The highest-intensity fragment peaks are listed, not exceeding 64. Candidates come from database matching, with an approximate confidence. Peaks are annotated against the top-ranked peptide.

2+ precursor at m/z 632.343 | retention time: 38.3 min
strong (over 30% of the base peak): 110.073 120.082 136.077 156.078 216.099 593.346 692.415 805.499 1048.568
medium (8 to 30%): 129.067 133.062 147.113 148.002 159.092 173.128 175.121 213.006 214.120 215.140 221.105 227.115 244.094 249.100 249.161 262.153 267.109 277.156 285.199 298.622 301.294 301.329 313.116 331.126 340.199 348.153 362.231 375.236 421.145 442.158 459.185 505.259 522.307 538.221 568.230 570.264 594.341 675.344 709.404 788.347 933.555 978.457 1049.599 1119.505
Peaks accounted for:
175.121	y1
262.153	y2
375.236	y3
522.307	y4
593.346	y5
692.415	y6
805.499	y7
933.555	y8
1048.568	y9
216.099	b2
331.126	b3
459.185	b4
313.116	b3-18
442.158	b4-17
244.094	int(DQ)
120.082	immonium F
Match: TNDQLVAFLSR (99%)
Formula: C55H90N16O18
Cleavages seen: 9 of 10
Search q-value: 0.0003
Taxon: Homo sapiens
Order not shown by the fragments: T1-N2

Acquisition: The sample originates from Homo sapiens. Conditions of this sample: material: explant culture medium; clinical group: normal (Collins grade 0-1); treatment: mechanical injury + TNF-alpha/IL-6/sIL-6R; dose: 60% strain impact; 25 ng/mL TNF-alpha + 50 ng/mL IL-6 + 250 ng/mL sIL-6R; time: pooled medium days 3-21; medium: low-glucose phenol red-free DMEM. Digestion was done with trypsin. Which instrument and fragmentation? Q Exactive HF-X and HCD.